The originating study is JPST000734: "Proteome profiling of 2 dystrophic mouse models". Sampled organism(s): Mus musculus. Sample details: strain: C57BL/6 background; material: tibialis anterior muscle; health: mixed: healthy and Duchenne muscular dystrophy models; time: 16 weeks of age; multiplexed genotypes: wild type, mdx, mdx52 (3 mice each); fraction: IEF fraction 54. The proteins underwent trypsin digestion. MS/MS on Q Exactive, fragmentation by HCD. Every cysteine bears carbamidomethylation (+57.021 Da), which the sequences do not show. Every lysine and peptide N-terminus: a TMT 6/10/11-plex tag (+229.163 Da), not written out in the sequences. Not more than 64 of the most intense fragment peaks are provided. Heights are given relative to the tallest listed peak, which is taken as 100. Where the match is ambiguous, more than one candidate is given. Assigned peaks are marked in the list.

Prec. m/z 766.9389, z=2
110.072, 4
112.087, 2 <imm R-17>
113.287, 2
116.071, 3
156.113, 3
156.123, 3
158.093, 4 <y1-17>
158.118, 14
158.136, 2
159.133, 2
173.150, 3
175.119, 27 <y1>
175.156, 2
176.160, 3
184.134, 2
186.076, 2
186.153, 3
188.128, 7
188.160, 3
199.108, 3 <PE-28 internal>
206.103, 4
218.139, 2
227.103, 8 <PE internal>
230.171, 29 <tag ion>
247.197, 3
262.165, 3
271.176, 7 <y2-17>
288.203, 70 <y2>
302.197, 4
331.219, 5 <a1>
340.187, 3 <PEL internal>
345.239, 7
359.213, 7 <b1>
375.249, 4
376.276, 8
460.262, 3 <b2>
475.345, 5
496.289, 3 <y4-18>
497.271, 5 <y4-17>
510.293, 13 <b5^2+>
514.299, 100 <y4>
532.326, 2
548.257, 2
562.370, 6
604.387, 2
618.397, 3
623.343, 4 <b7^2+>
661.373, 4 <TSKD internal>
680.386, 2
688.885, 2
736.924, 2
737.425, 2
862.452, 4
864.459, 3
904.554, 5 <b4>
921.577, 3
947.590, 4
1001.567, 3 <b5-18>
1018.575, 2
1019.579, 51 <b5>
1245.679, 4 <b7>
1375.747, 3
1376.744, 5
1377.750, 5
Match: ETSKDPELR (99%)
Mass error: +1.4 ppm
Intensity explained: 71%
Cleavages seen: 6 of 8
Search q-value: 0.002
Source protein: Sepiapterin reductase (Spr, Q64105)
Position in protein: 212-220
Precursor neutral mass: 1531.863 Da
Order not shown by the fragments: S3-K4, P6-E7